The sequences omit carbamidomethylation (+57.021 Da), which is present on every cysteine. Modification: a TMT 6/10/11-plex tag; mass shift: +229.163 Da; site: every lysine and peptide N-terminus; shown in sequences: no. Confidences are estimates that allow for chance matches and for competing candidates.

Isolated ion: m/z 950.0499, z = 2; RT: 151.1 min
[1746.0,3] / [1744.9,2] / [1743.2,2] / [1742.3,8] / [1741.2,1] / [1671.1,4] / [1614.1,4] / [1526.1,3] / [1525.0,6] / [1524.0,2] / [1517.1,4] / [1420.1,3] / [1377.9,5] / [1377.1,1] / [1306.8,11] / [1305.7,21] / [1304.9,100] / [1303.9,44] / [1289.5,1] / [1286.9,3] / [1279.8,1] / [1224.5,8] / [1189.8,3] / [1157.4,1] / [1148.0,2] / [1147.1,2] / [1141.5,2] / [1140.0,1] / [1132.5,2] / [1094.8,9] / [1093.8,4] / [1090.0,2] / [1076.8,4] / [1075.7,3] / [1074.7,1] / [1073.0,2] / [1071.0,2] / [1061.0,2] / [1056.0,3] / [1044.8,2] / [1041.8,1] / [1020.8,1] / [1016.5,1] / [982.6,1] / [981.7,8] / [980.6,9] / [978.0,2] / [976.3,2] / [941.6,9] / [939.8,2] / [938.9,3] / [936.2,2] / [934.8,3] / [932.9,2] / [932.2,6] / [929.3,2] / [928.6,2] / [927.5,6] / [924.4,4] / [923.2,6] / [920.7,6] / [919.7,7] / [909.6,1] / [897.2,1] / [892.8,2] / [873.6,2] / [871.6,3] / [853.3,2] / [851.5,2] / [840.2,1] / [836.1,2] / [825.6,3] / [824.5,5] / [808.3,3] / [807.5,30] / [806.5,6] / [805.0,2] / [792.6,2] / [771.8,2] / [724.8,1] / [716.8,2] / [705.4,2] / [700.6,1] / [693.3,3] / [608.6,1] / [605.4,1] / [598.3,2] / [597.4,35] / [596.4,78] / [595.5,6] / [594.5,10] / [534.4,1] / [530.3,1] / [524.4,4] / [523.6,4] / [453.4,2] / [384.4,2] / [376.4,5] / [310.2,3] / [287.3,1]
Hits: {"GPPDPILGVTEAFK": 0.99}
Molecular formula: C83[13C]8H145N17[15N]2O24; Precursor mass error: -3.5 ppm; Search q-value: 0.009; Protein match: Aspartate aminotransferase, mitochondrial (Got2, P05202); Residues: 39-52
Marked peaks: {"y1": 376.4, "b2": 384.4, "a3": 453.4, "y2": 523.6, "y3": 594.5, "b4": 596.4, "b4 isotope": 597.4, "b5": 693.3, "y5": 824.5, "y5 isotope": 825.6, "b7": 919.7, "y7": 980.6, "y8": 1093.8, "y9-NH3": 1189.8, "y10-NH3": 1286.9, "y10": 1303.9}

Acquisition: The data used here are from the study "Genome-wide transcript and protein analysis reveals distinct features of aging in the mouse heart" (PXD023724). Species: Mus musculus. Cross-sectional aging study of hearts from genetically diverse Diversity Outbred mice at 6, 12 and 18 months of age, combining transcriptome and TMT proteome data to find age-related changes and genetic loci modulating them. Ten mice of mixed age and sex were labelled per TMT 10-plex batch, and each batch was fractionated. Experimental condition: strain: Diversity Outbred; material: heart; mixed in run: 10 mice of ages 6, 12 and 18 months, both sexes. The digest was prepared with trypsin. These are CID spectra acquired on Orbitrap Fusion. Fragments were measured at unit resolution, so match them within 0.5 m/z.